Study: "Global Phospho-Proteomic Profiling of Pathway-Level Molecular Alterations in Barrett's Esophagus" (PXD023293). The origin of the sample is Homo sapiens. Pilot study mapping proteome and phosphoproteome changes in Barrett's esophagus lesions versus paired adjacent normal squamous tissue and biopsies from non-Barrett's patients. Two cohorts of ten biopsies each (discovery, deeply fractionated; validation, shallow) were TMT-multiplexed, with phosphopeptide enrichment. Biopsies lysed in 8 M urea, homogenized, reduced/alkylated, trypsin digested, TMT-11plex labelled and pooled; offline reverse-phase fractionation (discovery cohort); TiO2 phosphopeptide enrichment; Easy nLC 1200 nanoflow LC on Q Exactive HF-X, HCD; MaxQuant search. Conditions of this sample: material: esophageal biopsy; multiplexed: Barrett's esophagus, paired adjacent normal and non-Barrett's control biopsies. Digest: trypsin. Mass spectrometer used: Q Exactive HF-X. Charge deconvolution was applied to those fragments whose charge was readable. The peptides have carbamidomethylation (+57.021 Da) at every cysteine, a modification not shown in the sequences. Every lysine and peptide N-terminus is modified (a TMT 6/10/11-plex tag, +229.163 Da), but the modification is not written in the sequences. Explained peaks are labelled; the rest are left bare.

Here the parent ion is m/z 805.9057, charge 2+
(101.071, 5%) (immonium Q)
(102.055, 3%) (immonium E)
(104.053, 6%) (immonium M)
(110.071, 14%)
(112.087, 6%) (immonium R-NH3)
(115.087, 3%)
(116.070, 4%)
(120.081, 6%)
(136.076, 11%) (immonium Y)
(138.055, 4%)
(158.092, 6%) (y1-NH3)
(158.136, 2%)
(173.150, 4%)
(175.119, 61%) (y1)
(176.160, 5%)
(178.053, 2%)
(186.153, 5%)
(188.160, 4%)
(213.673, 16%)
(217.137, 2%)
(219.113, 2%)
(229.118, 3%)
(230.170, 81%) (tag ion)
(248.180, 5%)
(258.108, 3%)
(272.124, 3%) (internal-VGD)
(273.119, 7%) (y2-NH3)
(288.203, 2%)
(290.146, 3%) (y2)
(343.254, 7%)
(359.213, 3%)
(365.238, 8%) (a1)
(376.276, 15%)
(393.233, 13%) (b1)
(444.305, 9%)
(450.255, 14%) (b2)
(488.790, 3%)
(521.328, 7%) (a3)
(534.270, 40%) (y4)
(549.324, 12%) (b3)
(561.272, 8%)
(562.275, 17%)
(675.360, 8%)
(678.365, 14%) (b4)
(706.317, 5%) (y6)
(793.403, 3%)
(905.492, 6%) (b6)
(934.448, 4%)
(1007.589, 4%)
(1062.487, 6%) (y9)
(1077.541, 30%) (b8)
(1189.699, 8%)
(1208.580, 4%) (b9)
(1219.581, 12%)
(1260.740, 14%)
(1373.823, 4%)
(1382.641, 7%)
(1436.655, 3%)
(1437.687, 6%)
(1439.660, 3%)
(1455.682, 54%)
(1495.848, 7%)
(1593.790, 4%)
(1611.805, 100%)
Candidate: YGVEQVGDMIDR
Confidence: 0.99
Error: -0.3 ppm
Bond coverage: 9 of 11
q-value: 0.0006
Stretches of unproven order: Q5-V6, G7-D8